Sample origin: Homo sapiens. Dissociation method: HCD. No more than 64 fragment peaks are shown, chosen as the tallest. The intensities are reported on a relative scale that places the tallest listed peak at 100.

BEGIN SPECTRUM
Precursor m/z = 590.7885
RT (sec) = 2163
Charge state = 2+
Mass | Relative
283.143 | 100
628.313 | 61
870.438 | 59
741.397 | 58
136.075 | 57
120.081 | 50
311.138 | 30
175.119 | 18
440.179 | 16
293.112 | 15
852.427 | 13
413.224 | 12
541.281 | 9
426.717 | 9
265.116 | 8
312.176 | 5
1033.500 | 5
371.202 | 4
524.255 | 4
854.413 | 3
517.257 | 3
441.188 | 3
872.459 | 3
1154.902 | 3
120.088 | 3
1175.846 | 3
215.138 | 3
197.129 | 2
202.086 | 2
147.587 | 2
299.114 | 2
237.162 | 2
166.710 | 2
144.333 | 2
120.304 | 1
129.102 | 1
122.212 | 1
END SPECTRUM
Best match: FYELSQTHR
Confidence in the match: high
Modified residues: none
Chemical formula: C53H77N15O16
Theoretical neutral mass: 1179.5673 Da
Mass error: -4.1 ppm
Matched intensity: 93%
Organism: Homo sapiens
Observed mass: 1179.562 Da
Order not shown by the fragments: none
Explained peaks: 175.119 (y1) | 312.176 (y2) | 413.224 (y3) | 541.281 (y4) | 628.313 (y5) | 741.397 (y6) | 371.202 (y6++) | 870.438 (y7) | 1033.500 (y8) | 517.257 (y8++) | 311.138 (b2) | 440.179 (b3) | 524.255 (y4-NH3) | 852.427 (y7-H2O) | 426.717 (y7-H2O++) | 283.143 (a2) | 265.116 (int(YE-CO)) | 293.112 (int(YE)) | 120.081 (imm F) | 136.075 (imm Y)